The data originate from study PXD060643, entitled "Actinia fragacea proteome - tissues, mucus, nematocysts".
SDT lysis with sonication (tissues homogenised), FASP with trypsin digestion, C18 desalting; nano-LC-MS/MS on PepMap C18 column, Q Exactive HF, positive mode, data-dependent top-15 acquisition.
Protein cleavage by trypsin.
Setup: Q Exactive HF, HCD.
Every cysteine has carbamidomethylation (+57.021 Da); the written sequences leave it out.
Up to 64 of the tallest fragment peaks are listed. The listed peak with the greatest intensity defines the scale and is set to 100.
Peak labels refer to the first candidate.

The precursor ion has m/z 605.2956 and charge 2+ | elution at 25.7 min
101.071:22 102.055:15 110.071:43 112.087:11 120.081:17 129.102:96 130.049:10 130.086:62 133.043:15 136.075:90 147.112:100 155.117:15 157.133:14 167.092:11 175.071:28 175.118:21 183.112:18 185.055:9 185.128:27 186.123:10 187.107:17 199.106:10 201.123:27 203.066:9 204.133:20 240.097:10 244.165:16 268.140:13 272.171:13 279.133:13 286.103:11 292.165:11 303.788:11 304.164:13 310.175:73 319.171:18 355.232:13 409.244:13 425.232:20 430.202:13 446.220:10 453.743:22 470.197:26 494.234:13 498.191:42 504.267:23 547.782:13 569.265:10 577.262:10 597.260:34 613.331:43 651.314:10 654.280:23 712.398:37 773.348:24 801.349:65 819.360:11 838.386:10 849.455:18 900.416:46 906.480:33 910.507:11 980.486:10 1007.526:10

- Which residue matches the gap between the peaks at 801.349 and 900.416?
  A residue mass of 99.068, that of valine (V), matches the observed gap of 99.067.

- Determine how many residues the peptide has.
  11 residues in total.

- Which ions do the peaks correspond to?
  147.112: y1
310.175: y2
409.244: y3
613.331: y5
712.398: y6
849.455: y7
425.232: y7++
906.480: y8
453.743: y8++
1007.526: y9
504.267: y9++
547.782: y10++
203.066: b2
498.191: b5
597.260: b6
654.280: b7
801.349: b8
900.416: b9
129.102: y1-H2O
130.086: y1-NH3
292.165: y2-H2O
185.055: b2-H2O
286.103: b3-H2O
175.071: a2
470.197: a5
569.265: a6
304.164: int(VGF)
110.071: immonium H
120.081: immonium F
136.075: immonium Y

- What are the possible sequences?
  DSTGHVGFVYK
Posterior probability: 0.99

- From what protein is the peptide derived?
  Syntenin-1-like (LOC116303745, A0A6P8IQJ3, Actinia tenebrosa), residues 209 to 219.

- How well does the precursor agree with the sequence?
  Error in ppm: -4.9 (calculated m/z 605.2986).

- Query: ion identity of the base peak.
  mz=147.112; ion=y1; description=the last residue (K), charge 1+

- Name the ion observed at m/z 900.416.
  The annotation at m/z 900.416 is b9, which stands for the first 9 residues (DSTGHVGFV), charge 1+.